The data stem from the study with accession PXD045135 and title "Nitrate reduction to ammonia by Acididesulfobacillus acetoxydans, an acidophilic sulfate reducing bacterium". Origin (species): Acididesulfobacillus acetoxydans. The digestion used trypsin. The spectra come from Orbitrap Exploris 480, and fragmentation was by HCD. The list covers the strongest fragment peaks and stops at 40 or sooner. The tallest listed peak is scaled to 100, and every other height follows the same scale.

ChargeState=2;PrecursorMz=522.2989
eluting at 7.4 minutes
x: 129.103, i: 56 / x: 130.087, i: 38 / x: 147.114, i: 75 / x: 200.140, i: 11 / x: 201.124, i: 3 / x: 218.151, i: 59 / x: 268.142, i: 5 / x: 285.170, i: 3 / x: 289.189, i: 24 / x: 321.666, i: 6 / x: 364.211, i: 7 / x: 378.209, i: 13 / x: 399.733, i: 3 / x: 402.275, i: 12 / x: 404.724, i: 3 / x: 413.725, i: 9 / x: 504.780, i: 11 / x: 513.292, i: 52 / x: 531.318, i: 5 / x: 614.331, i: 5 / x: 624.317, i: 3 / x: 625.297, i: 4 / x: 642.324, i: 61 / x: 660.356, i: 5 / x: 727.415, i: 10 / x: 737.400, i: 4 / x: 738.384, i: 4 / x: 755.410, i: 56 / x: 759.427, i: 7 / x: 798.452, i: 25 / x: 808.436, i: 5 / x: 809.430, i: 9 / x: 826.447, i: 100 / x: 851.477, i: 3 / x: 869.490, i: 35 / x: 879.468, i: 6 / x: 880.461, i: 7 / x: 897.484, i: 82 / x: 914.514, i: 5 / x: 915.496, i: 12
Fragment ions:
y1-H2O	129.103
y1-NH3	130.087
y1	147.114
y2-H2O	200.140
y2-NH3	201.124
y2	218.151
b2-NH3	268.142
b2	285.170
y3	289.189
b5 2+	321.666
b6 2+	378.209
y4	402.275
b7-H2O 2+	404.724
b7 2+	413.725
prec-H2O 2+	513.292
y5	531.318
a5	614.331
b5-H2O	624.317
b5-NH3	625.297
b5	642.324
y6	660.356
a6	727.415
b6-H2O	737.400
b6-NH3	738.384
b6	755.410
y7	759.427
a7	798.452
b7-H2O	808.436
b7	826.447
a8	869.490
b8-H2O	879.468
b8-NH3	880.461
b8	897.484
Interpretation: QRVEELAAK (almost certain, 99%)
Mass error: +5.9 ppm | Matched intensity: 94% | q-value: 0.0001 | Taxon: Acididesulfobacillus acetoxydans | Observed mass: 1042.583 Da | Stretches of unproven order: Q1-R2